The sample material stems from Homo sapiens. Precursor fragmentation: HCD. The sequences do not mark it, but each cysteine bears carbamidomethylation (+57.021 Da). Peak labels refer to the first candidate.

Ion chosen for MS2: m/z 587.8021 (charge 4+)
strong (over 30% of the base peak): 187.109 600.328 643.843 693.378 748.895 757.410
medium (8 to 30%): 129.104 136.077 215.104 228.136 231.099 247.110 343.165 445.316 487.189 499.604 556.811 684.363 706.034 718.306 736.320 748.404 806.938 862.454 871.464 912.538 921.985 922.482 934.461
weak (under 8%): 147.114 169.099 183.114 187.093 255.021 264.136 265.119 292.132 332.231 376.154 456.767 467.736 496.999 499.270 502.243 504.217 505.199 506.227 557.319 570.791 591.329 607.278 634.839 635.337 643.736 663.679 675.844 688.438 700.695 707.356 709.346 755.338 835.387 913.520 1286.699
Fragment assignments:
  147.114 y1
  332.231 y3
  445.316 y4
  688.438 y6
  912.538 y8
  456.767 y8 2+
  556.811 y10 2+
  600.328 y11 2+
  1286.699 y12
  643.843 y12 2+
  693.378 y13 2+
  757.410 y14 2+
  806.938 y15 2+
  871.464 y16 2+
  921.985 y17 2+
  215.104 b2
  343.165 b3
  506.227 b4
  607.278 b5
  736.320 b6
  835.387 b7
  129.104 y1-H2O
  591.329 y11-H2O 2+
  634.839 y12-H2O 2+
  635.337 y12-NH3 2+
  684.363 y13-H2O 2+
  748.404 y14-H2O 2+
  748.895 y14-NH3 2+
  862.454 y16-H2O 2+
  718.306 b6-H2O
  187.109 a2
  228.136 internal VQ
  231.099 internal TE
  247.110 internal YT-H2O
  264.136 internal QY-CO
  265.119 internal YT
  292.132 internal QY
  136.077 immonium Y
  922.482 y17 2+ isotope
Proposed sequence: DVQYTEVQVSSAESHKDLGKK 0.99
Modified residues: none; Chemical formula: C100H162N28O37; Monoisotopic mass: 2347.1656 Da; Mass error: +5.8 ppm; Explained intensity: 81%; Neutral mass: 2347.179 Da